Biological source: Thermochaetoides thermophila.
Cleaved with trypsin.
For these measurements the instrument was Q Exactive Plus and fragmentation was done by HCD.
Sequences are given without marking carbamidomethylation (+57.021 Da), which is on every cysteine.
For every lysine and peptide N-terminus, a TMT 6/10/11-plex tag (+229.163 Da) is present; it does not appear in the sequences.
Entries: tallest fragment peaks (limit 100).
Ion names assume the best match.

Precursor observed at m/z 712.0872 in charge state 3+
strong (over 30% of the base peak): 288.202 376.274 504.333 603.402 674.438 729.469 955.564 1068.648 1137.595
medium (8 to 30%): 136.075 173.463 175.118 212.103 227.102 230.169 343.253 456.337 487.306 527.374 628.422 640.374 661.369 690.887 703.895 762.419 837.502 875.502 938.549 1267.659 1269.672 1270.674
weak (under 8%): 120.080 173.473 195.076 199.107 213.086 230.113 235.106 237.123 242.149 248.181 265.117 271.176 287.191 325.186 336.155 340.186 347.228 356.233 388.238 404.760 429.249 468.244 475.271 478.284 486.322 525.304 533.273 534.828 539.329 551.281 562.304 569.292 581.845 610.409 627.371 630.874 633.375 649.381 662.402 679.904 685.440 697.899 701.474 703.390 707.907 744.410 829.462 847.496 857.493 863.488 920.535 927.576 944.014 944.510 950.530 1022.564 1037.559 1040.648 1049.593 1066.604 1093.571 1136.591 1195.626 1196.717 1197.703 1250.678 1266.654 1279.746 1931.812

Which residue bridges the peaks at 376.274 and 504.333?
The difference is 128.059, which corresponds to glutamine (Q), residue mass 128.059.

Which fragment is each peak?
| m/z | ion |
|---|---|
| 376.274 | y1 |
| 504.333 | y2 |
| 603.402 | y3 |
| 674.438 | y4 |
| 837.502 | y5 |
| 938.549 | y6 |
| 1066.604 | y7 |
| 703.390 | y10²⁺ |
| 343.253 | b1 |
| 456.337 | b2 |
| 527.374 | b3 |
| 628.422 | b4 |
| 729.469 | b5 |
| 955.564 | b7 |
| 1068.648 | b8 |
| 1196.717 | b9 |
| 486.322 | y2-H2O |
| 487.306 | y2-NH3 |
| 920.535 | y6-H2O |
| 610.409 | b4-H2O |
| 1279.746 | b10-H2O |
| 701.474 | a5 |
| 927.576 | a7 |
| 1040.648 | a8 |
| 199.107 | internal TP |
| 212.103 | internal QT-H2O |
| 227.102 | internal PE |
| 230.113 | internal QT |
| 235.106 | internal YA |
| 237.123 | internal TY-CO |
| 242.149 | internal LQ |
| 265.117 | internal TY |
| 336.155 | internal TYA |
| 340.186 | internal PEL |
| 468.244 | internal PELQ |
| 569.292 | internal PELQT |
| 136.075 | imm(Y) |
| 230.169 | cleaved tag |

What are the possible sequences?
1. LIATTPELQTYAVQK (99%)
Likely co-fragmented peptide: GTSSVTIFDLR (2+, m/z 712.90): y1 175.118, y2 288.202, b2 388.238, b3 475.271, b4 562.304, b5 661.369, b6 762.419, b7 875.502, y8 950.530, b8 1022.564, y9 1037.559, b9 1137.595, b10 1250.678